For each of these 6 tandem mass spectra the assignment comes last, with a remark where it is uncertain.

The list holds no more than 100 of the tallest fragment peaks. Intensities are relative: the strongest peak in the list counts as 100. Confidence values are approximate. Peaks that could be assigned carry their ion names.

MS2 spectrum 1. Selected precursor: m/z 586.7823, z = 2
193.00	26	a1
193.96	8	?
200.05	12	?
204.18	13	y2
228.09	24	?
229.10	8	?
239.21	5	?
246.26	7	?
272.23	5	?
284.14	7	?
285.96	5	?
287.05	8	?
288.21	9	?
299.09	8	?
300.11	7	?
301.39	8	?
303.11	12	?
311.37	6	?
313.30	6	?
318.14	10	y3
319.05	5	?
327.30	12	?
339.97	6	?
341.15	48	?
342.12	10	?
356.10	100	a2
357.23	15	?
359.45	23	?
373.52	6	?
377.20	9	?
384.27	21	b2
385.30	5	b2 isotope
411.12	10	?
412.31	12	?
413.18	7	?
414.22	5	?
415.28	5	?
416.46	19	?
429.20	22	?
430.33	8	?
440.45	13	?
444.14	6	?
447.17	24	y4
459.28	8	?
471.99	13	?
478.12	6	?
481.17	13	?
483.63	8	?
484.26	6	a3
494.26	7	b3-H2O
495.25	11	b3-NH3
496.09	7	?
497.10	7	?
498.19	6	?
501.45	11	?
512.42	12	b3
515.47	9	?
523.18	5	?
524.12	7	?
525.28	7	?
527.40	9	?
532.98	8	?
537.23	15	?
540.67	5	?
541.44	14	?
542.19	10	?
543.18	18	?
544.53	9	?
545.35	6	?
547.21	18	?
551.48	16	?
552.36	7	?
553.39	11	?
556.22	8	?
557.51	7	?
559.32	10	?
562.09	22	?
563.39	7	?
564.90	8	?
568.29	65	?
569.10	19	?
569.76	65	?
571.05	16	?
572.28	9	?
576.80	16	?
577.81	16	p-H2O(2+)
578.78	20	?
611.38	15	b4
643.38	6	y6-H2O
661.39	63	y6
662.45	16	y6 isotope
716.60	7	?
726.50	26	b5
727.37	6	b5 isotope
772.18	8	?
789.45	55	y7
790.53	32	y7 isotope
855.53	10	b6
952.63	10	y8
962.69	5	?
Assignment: (+57.02)-YYKVDENGK
Estimated probability: 70%

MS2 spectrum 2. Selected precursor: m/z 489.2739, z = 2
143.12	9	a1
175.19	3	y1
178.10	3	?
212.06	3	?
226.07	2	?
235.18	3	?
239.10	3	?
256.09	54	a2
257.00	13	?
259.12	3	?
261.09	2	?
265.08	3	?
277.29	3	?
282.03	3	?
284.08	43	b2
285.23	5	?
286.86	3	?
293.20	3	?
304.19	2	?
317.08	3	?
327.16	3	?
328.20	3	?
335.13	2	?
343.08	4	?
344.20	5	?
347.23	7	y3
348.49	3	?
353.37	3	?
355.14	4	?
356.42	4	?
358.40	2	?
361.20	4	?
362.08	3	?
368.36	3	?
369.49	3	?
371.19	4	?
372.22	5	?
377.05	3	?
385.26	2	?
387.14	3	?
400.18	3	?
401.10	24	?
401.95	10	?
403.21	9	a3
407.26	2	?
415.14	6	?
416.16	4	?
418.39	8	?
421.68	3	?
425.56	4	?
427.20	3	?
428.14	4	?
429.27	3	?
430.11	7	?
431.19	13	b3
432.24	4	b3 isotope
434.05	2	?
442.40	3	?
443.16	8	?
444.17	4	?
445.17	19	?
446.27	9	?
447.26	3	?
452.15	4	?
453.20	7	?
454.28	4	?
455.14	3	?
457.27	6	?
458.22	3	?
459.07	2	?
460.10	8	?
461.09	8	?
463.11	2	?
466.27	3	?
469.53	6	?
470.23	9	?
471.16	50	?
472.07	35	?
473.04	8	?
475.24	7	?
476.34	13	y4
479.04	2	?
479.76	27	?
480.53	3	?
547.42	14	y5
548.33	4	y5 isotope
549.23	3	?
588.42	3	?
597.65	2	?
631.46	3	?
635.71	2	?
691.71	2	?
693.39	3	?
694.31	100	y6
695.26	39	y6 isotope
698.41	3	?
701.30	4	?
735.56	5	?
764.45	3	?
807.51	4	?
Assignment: (+57.02)-ILFAEATR
Estimated probability: 70%

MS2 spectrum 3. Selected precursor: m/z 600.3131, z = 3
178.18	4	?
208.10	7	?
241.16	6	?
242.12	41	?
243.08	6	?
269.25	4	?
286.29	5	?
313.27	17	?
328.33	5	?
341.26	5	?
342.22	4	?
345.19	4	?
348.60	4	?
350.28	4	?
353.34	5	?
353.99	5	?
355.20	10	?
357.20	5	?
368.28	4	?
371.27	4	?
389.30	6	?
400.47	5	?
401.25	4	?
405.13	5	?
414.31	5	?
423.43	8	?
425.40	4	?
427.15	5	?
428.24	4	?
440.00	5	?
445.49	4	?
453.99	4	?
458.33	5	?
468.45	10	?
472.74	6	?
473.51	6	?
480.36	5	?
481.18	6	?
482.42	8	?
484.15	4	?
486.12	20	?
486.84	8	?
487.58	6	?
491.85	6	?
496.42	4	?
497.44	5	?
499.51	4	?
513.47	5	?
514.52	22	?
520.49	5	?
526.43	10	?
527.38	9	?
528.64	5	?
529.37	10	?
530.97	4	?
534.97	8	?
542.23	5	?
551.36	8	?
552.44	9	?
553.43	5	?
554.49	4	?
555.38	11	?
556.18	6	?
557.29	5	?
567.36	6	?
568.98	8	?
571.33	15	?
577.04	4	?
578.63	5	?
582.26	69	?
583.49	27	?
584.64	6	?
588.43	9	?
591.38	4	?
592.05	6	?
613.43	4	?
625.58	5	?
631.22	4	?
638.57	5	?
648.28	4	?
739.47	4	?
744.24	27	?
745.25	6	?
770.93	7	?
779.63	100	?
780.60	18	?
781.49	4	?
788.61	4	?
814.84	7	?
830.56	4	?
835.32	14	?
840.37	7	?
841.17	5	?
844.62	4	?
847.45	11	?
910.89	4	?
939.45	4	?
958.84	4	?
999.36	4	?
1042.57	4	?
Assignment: none found

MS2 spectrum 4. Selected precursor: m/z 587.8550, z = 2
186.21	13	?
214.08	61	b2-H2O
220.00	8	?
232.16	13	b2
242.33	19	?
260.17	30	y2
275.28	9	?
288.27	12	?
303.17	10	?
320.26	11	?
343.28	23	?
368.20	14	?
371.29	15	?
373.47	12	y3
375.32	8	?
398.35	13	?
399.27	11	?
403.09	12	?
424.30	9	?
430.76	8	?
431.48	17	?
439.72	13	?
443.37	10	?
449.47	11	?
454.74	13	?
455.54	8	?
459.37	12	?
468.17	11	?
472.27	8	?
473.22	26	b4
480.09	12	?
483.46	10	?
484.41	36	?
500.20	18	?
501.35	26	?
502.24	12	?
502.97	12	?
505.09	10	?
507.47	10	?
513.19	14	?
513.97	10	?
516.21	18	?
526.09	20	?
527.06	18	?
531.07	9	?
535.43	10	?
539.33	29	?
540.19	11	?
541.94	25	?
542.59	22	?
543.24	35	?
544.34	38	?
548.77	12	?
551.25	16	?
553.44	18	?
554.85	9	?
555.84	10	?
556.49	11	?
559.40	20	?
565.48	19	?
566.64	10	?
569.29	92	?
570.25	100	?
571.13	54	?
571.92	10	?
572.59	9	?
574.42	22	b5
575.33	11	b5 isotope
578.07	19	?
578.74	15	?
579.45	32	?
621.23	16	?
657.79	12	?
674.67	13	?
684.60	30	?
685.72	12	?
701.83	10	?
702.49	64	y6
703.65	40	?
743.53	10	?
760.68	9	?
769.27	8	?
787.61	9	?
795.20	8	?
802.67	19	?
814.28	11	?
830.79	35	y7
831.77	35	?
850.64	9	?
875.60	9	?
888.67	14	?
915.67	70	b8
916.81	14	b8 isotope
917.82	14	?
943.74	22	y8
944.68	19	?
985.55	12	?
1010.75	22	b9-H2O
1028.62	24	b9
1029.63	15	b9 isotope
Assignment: (+57.02)-SSIKTVELIK
Estimated probability: 65%

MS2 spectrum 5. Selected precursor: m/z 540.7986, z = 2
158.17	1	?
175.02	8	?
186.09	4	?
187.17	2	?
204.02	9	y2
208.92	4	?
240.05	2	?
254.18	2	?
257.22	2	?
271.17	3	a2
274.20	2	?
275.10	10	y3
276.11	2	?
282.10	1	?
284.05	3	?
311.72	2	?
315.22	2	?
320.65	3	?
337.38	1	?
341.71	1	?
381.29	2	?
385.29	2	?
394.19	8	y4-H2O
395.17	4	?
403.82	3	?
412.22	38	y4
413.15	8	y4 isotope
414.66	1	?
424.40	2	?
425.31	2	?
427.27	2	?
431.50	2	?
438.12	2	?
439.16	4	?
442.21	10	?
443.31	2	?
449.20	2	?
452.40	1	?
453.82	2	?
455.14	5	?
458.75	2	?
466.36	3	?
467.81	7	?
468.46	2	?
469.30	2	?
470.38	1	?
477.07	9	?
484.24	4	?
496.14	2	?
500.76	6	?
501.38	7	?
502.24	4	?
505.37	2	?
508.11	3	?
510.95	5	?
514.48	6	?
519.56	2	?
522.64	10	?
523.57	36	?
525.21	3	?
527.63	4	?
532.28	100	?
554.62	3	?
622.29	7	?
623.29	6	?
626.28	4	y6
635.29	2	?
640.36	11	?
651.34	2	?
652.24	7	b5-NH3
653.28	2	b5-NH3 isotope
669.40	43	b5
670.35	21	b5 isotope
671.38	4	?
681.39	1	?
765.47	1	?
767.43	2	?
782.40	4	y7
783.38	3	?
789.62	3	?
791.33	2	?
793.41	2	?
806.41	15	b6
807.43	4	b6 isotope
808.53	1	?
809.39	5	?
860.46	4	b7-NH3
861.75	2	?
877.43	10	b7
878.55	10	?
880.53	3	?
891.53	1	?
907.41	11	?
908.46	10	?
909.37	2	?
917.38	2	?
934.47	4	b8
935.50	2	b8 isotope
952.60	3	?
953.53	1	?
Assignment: (+57.02)-QIRVDHAGK
Estimated probability: 50%

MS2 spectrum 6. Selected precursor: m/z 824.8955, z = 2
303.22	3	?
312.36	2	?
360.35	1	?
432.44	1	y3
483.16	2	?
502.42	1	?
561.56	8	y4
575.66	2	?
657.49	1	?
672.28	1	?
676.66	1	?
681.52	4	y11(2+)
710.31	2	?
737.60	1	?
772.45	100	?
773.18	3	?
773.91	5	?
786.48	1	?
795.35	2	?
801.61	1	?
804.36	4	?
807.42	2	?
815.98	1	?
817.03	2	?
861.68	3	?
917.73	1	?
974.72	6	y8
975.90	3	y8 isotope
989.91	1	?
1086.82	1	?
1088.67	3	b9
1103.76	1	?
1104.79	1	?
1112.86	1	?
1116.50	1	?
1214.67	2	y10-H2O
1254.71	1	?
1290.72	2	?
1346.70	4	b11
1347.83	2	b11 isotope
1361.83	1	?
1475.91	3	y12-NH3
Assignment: (+57.02)-VMEEEGLKDEEKR
Estimated probability: 70%

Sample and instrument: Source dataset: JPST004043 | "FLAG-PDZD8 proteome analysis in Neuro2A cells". Sample from Mus musculus. Cleaved with trypsin. Measurements were performed with LTQ Orbitrap as the instrument. Expect fragment mass errors of up to 0.5 m/z.